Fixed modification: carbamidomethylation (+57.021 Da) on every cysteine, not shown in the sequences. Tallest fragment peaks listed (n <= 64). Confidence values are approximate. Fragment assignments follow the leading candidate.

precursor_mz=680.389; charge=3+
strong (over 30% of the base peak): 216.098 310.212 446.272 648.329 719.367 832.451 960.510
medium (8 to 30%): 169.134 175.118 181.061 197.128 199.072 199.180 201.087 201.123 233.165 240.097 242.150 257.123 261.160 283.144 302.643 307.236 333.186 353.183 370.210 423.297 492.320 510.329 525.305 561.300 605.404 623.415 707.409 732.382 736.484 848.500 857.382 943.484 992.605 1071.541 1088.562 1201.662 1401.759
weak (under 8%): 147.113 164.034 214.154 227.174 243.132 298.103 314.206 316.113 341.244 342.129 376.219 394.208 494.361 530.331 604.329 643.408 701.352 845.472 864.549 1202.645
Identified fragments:
169.134  internal PV-CO
175.118  y1
197.128  internal PV
199.072  b2-NH3
199.180  internal LL-CO
201.123  internal LS
214.154  internal IQ-CO
216.098  b2
227.174  internal LL
242.150  internal IQ
257.123  internal QQ
310.212  internal PVL
314.206  internal LLS
333.186  y3
370.210  internal IQQ
394.208  b4-H2O
423.297  internal PVLL
446.272  y4
510.329  internal PVLLS
525.305  b5
561.300  y5
623.415  internal PVLLSL
648.329  y6
701.352  y7-H2O
707.409  b7-H2O
719.367  y7
832.451  y8
943.484  y9-NH3
960.510  y9
1071.541  y10-NH3
1088.562  y10
1201.662  y11
1401.759  y13
Interpretation: SQPVLLSLIQQLASDLGTR - 99%
Mods: none | Formula: C89H155N25O29 | Protein: Enhancer of mRNA-decapping protein 4 (EDC4, Q6P2E9) | Protein positions: 1314-1332 | Species: Homo sapiens | Measured neutral mass: 2038.145 Da | Stretches of unproven order: S1-Q2, P3-L5, S7-L8, G17-T18

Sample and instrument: The sample derives from Homo sapiens. Conditions of this sample: strain: OVISE; material: cultured cells; genotype: ARID1A mutant with tet-inducible wild-type ARID1A; treatment: vehicle (DMSO); time: 96 h; medium: RPMI 1640 with 10% fetal calf serum. Precursors were fragmented using HCD.